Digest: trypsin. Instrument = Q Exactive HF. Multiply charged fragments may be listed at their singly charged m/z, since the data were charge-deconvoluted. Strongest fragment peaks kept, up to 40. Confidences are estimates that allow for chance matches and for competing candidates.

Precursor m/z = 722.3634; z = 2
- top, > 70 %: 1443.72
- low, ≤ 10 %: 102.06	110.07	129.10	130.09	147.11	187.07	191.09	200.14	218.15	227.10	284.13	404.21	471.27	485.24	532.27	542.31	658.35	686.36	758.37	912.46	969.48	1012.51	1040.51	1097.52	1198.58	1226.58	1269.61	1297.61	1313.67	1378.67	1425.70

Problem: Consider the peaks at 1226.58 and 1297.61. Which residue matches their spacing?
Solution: Observed difference: 71.03. Matching residue: alanine (A). Residue mass: 71.04.

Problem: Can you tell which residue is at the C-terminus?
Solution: It is lysine (K).

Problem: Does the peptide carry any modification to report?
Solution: None.

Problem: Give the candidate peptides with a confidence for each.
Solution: RATAAAGSPEGAGEAK
Est. probability: 99%
Other candidates: nothing close

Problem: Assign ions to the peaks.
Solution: 1443.72 (parent) | 1226.58 (b14) | 218.15 (y2) | 686.36 (b8) | 129.10 (y1-18) | 912.46 (b10) | 147.11 (y1) | 532.27 (y6) | 1040.51 (b12) | 969.48 (b11) | 1198.58 (y14-18) | 404.21 (y4) | 758.37 (y8) | 130.09 (y1-17) | 542.31 (b6) | 1012.51 (a12) | 1297.61 (b15) | 102.06 (immonium E) | 471.27 (b5) | 284.13 (internal PEG) | 485.24 (b11^2) | 1269.61 (y15-18) | 200.14 (y2-18)

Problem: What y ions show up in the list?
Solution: y1, y2, y4, y6 and y8.

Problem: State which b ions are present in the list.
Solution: b5, b6, b8, b10, b11, b12, b14 and b15.

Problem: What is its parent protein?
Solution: Transcription termination factor Rho (rho, A0ABY3YY75), residues 148 to 163.

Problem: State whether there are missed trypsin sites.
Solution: Missed cleavages: 1; C-terminal to R1.